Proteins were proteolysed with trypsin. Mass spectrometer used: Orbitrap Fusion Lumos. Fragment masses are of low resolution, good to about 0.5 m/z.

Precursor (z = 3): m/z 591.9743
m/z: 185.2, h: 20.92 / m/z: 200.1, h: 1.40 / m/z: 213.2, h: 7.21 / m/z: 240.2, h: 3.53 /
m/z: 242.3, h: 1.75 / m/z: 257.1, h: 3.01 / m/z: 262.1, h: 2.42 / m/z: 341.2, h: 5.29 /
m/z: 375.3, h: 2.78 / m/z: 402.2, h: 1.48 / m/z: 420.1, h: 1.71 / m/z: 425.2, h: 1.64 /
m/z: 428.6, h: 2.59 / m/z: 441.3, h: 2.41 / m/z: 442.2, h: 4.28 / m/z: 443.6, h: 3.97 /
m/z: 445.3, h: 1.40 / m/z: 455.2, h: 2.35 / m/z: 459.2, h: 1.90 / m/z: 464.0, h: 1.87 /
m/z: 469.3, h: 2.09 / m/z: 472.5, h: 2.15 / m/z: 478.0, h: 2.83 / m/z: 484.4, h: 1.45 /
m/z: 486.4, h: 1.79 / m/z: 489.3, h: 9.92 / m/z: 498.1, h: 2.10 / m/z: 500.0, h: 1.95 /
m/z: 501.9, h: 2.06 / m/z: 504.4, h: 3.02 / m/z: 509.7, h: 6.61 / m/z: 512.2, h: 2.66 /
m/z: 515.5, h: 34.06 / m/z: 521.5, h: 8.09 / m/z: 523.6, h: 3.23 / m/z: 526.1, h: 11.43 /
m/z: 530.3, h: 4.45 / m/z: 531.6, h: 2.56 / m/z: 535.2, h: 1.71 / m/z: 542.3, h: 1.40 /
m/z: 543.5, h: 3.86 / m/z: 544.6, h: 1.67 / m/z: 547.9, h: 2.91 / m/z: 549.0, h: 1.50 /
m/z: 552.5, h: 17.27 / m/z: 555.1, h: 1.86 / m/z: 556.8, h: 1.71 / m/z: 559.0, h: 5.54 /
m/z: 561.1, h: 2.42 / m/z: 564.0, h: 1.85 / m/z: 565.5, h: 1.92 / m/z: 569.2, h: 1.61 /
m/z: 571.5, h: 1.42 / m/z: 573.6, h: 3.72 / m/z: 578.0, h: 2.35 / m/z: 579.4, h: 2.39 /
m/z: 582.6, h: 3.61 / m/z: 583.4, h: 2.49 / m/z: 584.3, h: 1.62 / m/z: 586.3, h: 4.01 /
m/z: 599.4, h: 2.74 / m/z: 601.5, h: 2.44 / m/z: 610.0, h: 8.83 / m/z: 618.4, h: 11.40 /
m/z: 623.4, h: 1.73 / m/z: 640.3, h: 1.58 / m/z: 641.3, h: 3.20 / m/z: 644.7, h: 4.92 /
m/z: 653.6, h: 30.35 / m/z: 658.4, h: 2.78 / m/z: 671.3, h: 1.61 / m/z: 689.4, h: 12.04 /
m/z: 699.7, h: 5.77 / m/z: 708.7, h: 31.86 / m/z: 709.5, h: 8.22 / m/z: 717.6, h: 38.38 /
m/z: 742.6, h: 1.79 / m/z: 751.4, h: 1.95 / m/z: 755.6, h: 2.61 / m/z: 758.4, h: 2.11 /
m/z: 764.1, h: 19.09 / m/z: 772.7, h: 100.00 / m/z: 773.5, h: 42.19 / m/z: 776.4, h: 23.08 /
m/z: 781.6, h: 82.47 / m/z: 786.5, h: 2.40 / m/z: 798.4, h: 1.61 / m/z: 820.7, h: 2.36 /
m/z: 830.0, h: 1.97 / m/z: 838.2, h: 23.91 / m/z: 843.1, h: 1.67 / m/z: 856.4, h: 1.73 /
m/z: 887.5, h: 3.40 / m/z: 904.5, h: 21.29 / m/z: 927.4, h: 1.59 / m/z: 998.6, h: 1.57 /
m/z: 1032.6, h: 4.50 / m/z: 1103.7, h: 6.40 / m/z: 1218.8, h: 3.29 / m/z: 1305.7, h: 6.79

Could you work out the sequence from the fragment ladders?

With a charge of 3+, the precursor at m/z 591.9743 amounts to 1772.901 Da as a neutral molecule.

y series, read from the C-terminus, beginning at water plus a proton (19.018):
y2 262.1: +243.1 = tentatively D + K/Q, or E + N, or G + W, or R + S, order unknown
y3 375.3: +113.2 = L/I
y4 489.3: +114.0 = N
y5 618.4: +129.1 = E
y6 689.4: +71.0 = A
y7 776.4: +87.0 = S
y8 904.5: +128.1 = K/Q
y9 1032.6: +128.1 = K/Q
y10 1103.7: +71.1 = A
y11 1218.8: +115.1 = D
y12 1305.7: +86.9 = S
The gap from the last y ion to the whole peptide (MH+) is 468.2, which corresponds to an unresolved gap

b fragments, read from the N-terminus, starting with one proton (1.007):
b2 213.2: +212.2 = tentatively D + P, or L/I + V, order unknown
b3 341.2: +128.0 = K/Q
b4 469.3: +128.1 = K/Q
b 998.6: +529.3 = an unresolved gap

Sequence with mass gaps: {212.2}(K/Q)(K/Q)SDA(K/Q)(K/Q)SAENL{243.1}. Any L could be I.

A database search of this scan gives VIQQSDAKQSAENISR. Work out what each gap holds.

212.2: VI, 212.152 by calculation
243.1: SR, 243.133 by calculation
The whole peptide comes to 1772.902 Da, against 1772.901 measured.

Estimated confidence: firm
Identified fragments:
185.2	a2
213.2	b2
262.1	y2
341.2	b3
375.3	y3
469.3	b4
489.3	y4
521.5	y14+++
552.5	y10++
610.0	y11++
618.4	y5
653.6	y12++
689.4	y6
717.6	y13++
758.4	y7-H2O
776.4	y7
781.6	y14++
838.2	y15++
904.5	y8
998.6	b9
1032.6	y9
1103.7	y10
1218.8	y11
1305.7	y12